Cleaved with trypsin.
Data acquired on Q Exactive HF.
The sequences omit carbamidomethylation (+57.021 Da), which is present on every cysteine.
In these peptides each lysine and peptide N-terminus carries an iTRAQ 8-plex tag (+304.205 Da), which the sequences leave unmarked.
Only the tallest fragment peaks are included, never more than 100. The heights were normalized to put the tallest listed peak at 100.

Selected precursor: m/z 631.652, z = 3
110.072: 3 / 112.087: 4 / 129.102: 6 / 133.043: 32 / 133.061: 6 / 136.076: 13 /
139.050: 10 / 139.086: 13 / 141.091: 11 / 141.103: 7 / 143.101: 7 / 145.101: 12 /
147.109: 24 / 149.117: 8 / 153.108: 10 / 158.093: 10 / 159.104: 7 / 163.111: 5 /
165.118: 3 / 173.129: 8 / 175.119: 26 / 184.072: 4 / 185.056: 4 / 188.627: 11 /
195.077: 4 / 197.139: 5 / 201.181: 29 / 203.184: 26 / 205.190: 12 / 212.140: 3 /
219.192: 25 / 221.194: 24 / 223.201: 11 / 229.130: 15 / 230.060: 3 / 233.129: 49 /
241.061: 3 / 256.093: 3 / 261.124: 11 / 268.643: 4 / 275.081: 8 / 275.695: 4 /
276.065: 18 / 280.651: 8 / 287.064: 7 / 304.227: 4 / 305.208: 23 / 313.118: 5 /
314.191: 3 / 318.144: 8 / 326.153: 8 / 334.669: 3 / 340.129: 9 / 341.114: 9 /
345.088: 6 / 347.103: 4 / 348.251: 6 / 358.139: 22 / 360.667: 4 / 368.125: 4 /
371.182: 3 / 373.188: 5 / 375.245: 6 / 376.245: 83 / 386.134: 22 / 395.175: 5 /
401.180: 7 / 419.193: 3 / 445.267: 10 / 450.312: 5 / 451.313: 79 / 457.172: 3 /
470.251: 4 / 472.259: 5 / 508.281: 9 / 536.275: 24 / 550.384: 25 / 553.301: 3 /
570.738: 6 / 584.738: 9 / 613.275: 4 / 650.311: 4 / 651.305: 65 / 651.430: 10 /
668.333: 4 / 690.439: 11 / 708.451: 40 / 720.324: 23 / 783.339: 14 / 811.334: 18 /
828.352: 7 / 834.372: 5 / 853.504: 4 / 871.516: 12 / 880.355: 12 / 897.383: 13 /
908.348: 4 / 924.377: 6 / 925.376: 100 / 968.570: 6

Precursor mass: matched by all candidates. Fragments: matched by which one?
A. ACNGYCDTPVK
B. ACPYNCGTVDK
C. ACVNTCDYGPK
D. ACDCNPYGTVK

Best fit: D

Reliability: high
Explained peaks: 133.04 [C(cam) immonium]; 136.08 [Y immonium]; 275.70 [y2(2+)]; 318.14 [int. PYG]; 348.25 [a1]; 376.25 [b1]; 419.19 [int. PYGT]; 451.31 [y1]; 508.28 [a2]; 536.28 [b2]; 550.38 [y2]; 651.31 [b3]; 651.43 [y3]; 690.44 [y4-H2O]; 708.45 [y4]; 783.34 [a4]; 811.33 [b4]; 853.50 [y5-H2O]; 871.52 [y5]; 897.38 [a5]; 908.35 [b5-NH3]; 925.38 [b5]; 968.57 [y6]